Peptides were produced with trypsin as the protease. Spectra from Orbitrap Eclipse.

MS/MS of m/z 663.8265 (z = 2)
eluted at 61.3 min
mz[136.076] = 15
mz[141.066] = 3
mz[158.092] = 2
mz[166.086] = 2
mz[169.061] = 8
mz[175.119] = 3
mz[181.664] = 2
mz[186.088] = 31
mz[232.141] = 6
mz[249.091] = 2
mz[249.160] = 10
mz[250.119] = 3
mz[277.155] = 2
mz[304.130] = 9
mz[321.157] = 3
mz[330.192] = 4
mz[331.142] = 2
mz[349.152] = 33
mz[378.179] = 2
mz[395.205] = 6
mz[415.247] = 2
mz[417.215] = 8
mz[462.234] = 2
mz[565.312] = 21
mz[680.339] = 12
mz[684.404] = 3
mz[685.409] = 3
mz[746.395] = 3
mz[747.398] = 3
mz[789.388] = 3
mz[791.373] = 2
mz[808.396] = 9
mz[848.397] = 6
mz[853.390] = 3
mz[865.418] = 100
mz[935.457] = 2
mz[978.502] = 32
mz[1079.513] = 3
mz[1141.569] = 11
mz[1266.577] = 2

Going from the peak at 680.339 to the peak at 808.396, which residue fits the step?
A difference of 128.057 is observed; it matches glutamine (Q), residue mass 128.059.

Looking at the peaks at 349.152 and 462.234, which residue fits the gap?
The spacing of 113.082 matches leucine or isoleucine (L/I), whose residue mass is 113.084.

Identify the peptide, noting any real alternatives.
ANYIGQDGLYGR
Estimated confidence: high
Runners-up: none

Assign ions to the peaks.
mz,ion
175.119,y1
232.141,y2
395.205,y3
565.312,y5
680.339,y6
808.396,y7
865.418,y8
978.502,y9
1141.569,y10
186.088,b2
349.152,b3
462.234,b4
378.179,y3-NH3
791.373,y7-NH3
848.397,y8-NH3
169.061,b2-NH3
331.142,b3-H2O
158.092,a2
321.157,a3
249.160,internal YI-CO
277.155,internal YI
136.076,imm(Y)

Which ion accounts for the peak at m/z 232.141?
That's y2 at m/z 232.141, in other words the last 2 residues (GR), charge 1+.

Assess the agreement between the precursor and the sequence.
theoretical_mz=663.8255; error=+1.5 ppm.